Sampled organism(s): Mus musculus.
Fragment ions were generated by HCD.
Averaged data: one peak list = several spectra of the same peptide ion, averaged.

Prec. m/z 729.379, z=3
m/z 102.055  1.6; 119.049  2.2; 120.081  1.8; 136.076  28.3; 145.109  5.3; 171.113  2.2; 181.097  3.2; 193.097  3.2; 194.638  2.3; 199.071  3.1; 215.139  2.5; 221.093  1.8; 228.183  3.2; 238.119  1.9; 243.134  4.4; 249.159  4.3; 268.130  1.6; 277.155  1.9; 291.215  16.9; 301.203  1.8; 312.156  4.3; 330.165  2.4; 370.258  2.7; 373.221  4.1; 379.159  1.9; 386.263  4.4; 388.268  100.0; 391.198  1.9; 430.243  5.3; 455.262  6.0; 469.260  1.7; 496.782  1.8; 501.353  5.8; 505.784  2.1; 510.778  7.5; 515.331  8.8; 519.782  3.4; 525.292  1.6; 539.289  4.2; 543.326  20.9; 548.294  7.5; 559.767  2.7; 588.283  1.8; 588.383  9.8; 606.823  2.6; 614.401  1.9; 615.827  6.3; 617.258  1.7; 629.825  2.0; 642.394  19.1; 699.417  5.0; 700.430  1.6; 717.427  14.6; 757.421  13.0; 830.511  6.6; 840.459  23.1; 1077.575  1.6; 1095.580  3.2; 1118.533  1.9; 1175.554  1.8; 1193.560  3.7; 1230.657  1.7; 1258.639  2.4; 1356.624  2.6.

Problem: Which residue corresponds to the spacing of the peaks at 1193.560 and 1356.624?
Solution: The spacing comes out at 163.064. That corresponds to tyrosine (Y), residue mass 163.063.

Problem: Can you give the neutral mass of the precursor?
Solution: 2185.115 Da, the result of (m/z minus 1.00728) times 3.

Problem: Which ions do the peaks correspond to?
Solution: [(388.268, "y2"), (136.076, "immonium Y"), (840.459, "b7-H3PO4"), (543.326, "b4"), (642.394, "b5"), (291.215, "y1"), (717.427, "y5"), (757.421, "b6"), (588.383, "y4"), (515.331, "a4"), (830.511, "y6"), (501.353, "y3"), (145.109, "intact tag"), (430.243, "b3"), (699.417, "y5-H2O"), (243.134, "int. IE"), (312.156, "int. IES-H2O"), (249.159, "int. YI-CO"), (373.221, "b2"), (1193.560, "b10"), (193.097, "int. GY-CO"), (1095.580, "b10-H3PO4"), (370.258, "y2-H2O"), (1356.624, "b11"), (215.139, "int. IE-CO"), (1258.639, "b11-H3PO4"), (330.165, "int. IES"), (194.638, "y2++"), (171.113, "int. GL"), (614.401, "a5"), (1118.533, "b9-H2O"), (277.155, "int. YI"), (221.093, "int. GY"), (1175.554, "b10-H2O"), (102.055, "immonium E"), (700.430, "y5-H2O isotope")]

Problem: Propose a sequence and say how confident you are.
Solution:
- [iTRAQ4plex]-LDGLVDT[Phospho]PTGYIESLPK[iTRAQ4plex]	probable

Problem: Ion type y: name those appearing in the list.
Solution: y1, y2, y3, y4, y5 and y6.

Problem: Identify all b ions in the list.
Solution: b2, b3, b4, b5, b6, b10 and b11.

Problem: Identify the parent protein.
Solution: Nucleosome assembly protein 1-like 1 (Nap1l1, P28656), residues 56 to 72.